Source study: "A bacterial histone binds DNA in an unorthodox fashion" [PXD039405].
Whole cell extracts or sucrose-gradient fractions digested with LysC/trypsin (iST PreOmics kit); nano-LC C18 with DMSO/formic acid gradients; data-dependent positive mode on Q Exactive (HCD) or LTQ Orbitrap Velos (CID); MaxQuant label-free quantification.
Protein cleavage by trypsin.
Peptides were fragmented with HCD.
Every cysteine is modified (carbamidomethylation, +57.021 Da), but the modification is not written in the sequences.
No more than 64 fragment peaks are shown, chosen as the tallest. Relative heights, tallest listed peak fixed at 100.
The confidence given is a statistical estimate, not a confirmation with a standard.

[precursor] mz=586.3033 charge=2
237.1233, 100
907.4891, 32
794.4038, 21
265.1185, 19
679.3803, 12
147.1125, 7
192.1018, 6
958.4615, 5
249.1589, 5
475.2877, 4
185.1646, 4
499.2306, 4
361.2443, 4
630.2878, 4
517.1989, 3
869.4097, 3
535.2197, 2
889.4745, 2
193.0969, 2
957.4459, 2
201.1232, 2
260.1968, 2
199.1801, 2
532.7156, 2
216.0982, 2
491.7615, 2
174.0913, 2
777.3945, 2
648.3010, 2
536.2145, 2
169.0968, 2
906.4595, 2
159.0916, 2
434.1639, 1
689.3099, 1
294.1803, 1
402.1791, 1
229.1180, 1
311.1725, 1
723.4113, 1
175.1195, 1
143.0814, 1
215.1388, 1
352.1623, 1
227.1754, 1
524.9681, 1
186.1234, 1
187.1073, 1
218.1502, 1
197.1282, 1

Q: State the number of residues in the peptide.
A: Residues: 10.

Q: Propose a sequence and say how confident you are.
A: TYLDGFNTIK
ID confidence: 0.99
Other possibilities: n/a

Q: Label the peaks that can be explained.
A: [(147.1125, "y1"), (197.1282, "int TI-H2O"), (201.1232, "int LD-CO"), (215.1388, "int TI"), (216.0982, "int NT"), (229.1180, "int LD"), (237.1233, "a2"), (260.1968, "y2"), (265.1185, "b2"), (361.2443, "y3"), (434.1639, "int DGFN"), (475.2877, "y4"), (679.3803, "y6"), (794.4038, "y7"), (889.4745, "y8-H2O"), (907.4891, "y8")]

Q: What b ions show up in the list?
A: b2.

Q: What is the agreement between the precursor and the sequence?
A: Computed m/z 586.3033, giving 0.0 ppm error.

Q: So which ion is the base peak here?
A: The peak at m/z 237.1233 is a2: the first 2 residues (TY), charge 1+, minus CO.

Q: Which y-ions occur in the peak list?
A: y1, y2, y3, y4, y6, y7 and y8.